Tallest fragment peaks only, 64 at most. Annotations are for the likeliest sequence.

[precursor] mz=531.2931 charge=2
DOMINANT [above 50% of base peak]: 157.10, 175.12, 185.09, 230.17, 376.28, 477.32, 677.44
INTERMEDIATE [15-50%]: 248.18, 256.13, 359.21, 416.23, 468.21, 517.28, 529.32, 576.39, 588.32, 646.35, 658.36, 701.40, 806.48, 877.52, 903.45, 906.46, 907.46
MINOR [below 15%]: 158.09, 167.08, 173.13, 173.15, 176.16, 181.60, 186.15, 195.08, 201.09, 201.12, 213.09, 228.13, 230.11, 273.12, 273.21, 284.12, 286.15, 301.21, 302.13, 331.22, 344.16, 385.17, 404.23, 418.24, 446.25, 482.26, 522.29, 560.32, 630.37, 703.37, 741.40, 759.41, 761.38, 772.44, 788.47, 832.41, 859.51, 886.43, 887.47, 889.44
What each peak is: 158.09 (y1-NH3); 175.12 (y1); 230.17 (tag ion); 273.12 (y2-NH3); 331.22 (a1); 344.16 (y3-NH3); 359.21 (b1); 446.25 (b2); 517.28 (b3); 522.29 (parent-H2O++); 560.32 (a4); 588.32 (b4); 701.40 (b5); 703.37 (y7); 772.44 (b6); 887.47 (b7)
First choice: [TMT6plex]-ESAALADR, probability 95%
Formula: C41[13C]4H77N12[15N]O16; Explained intensity: 25%; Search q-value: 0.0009; Order not fixed by the main ion series: none

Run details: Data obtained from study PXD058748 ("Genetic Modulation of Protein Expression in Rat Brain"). Sample organism: Rattus norvegicus. Cleaved with trypsin. Mass spectrometer: Orbitrap Fusion. Fragmentation method: HCD.